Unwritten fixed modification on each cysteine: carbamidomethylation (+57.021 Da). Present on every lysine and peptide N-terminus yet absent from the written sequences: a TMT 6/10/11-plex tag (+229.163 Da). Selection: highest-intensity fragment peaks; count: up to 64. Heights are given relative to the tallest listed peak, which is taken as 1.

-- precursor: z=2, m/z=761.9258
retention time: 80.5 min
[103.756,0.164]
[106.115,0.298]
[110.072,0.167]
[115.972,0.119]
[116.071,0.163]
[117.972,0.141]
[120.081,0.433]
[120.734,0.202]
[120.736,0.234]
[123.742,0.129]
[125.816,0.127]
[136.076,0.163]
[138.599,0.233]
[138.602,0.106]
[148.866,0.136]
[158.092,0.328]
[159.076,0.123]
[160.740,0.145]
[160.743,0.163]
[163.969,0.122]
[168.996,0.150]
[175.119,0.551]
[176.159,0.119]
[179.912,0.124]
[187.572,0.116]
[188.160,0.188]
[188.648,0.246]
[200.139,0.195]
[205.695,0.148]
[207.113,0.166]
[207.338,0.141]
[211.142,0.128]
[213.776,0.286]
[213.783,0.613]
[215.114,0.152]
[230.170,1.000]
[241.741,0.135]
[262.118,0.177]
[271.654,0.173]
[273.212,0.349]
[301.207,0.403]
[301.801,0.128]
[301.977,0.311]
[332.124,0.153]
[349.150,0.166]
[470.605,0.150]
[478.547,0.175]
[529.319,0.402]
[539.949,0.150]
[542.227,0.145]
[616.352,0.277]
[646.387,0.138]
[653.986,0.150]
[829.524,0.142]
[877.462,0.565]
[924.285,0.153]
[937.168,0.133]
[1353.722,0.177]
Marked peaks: y1 +R at 175.119 | y6 at 646.387 | b1 +A at 301.207 | b3 +ID at 529.319 | b4 +S at 616.352 | b6 +FN at 877.462 | y1-NH3 at 158.092 | y2-NH3 at 215.114 | a1 at 273.212 | int(SFN) at 349.150 | immonium F at 120.081 | cleaved tag at 230.170
Interpretation: AIDSFNIITSGR
Est. probability: 90%
Other contenders: nothing close
Chemical formula: C64[13C]4H112N17[15N]O21 | Calculated mass: 1521.8354 Da | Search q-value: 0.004 | Protein match: GH01043p (Dmel\CG8064, Q9VE98) | Residues: 12-23 | Neutral mass: 1521.837 Da | Order not fixed by the main ion series: I2-D3, F5-N6, I7-G11

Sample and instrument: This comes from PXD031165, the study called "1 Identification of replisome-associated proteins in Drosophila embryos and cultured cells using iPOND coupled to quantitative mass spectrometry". The sample was taken from Drosophila melanogaster. Sample details: material: whole embryos; time: 3-5 h after egg laying (post-MZT); extract: iPOND streptavidin pull-down of EdU-labelled nascent chromatin; multiplexed conditions: EdU pulse and thymidine chase replicates. Digestion: trypsin. Which fragmentation method? HCD.